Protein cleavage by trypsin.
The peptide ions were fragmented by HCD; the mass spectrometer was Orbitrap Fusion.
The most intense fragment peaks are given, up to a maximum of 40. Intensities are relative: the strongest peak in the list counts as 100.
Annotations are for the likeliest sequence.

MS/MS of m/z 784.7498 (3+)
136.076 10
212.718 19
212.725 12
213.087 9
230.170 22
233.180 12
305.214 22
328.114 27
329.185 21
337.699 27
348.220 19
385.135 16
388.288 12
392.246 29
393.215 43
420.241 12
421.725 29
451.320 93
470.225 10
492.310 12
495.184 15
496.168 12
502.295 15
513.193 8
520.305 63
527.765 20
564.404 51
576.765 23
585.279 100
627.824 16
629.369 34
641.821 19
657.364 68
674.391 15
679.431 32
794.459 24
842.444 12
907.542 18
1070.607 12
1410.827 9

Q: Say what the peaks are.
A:
y1 451.320
y2 564.404
y3 679.431
y4 794.459
y5 907.542
y6 1070.607
b1 392.246
b2 520.305
b3 657.364
b3 2+ 329.185
b4 2+ 393.215
b5 842.444
b5 2+ 421.725
b7 2+ 527.765
b8 2+ 585.279
b9 2+ 641.821
b2-H2O 502.295
b8-NH3 2+ 576.765
a2 492.310
a3 629.369
int. PD 213.087
int. PDD 328.114
int. GPDD 385.135
immonium Y 136.076
whole tag 305.214

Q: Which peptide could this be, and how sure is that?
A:
1. [TMTpro]-SQHQGPDDIYLDDLK[TMTpro], 99%

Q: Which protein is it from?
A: phosphatidate phosphatase (Lpin2, A0A0G2JY62), residues 431 to 445.

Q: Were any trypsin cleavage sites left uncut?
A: There are none.